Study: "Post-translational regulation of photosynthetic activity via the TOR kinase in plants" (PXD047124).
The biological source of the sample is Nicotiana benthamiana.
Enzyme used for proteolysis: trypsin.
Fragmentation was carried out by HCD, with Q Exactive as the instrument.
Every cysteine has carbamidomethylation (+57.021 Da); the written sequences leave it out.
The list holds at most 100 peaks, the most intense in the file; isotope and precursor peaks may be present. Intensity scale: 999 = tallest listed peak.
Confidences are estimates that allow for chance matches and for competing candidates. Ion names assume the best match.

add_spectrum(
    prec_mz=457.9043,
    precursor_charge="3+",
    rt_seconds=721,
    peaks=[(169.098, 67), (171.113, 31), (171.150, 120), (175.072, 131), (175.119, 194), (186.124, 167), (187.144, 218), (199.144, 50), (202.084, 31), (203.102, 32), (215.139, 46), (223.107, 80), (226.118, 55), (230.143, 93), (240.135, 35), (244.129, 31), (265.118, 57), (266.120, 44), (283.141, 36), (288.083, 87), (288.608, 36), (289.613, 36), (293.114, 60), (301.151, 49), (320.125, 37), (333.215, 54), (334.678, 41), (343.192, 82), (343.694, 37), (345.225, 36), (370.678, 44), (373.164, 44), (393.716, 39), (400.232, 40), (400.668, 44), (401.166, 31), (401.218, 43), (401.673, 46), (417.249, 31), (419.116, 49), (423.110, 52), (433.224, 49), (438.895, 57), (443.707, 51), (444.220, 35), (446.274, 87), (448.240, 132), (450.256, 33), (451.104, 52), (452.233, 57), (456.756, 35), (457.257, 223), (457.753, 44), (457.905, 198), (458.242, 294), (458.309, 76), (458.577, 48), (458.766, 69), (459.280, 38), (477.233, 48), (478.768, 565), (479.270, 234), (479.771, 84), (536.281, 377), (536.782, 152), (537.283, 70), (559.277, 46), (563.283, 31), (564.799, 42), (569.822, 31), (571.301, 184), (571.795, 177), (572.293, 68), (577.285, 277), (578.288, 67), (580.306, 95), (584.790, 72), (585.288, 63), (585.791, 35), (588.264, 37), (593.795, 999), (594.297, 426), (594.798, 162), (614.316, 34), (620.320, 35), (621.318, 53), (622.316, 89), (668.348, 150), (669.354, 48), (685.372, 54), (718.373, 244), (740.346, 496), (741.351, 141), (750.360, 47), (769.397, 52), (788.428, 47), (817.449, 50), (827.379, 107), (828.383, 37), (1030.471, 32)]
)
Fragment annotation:
169.10 → b2-NH3
171.11 → GL internal
175.12 → y1
186.12 → b2
187.14 → LT-CO internal
215.14 → LT internal
230.14 → y3(2+)
244.13 → KD internal
283.14 → b3-H2O
288.08 → DDG internal
301.15 → b3
334.68 → y5-NH3(2+)
343.19 → y5(2+)
343.69 → y5(2+) 13C
393.72 → y6(2+)
401.17 → DDGL internal
438.90 → y11(3+)
450.26 → y7(2+)
452.23 → prec-NH3(3+)
457.91 → prec(3+)
458.24 → prec(3+) 13C
458.58 → prec(3+) 13C2
478.77 → y8(2+)
479.27 → y8(2+) 13C
479.77 → y8(2+) 13C2
536.28 → y9(2+)
536.78 → y9(2+) 13C
537.28 → y9(2+) 13C2
571.30 → y4-NH3
584.79 → y10-H2O(2+)
585.29 → y10-H2O(2+) 13C
585.79 → y10-H2O(2+) 13C2
593.80 → y10(2+)
594.30 → y10(2+) 13C
594.80 → y10(2+) 13C2
668.35 → y5-NH3
669.35 → y5-NH3 13C
685.37 → y5
769.40 → y6-NH3
Possible peptides:
#1 GKDDGLTPEQRR [near certain]
Elemental formula: C55H94N20O21
Error: +0.6 ppm
Explained intensity: 56%
Bond coverage: 9 of 11
Measured neutral mass: 1370.691 Da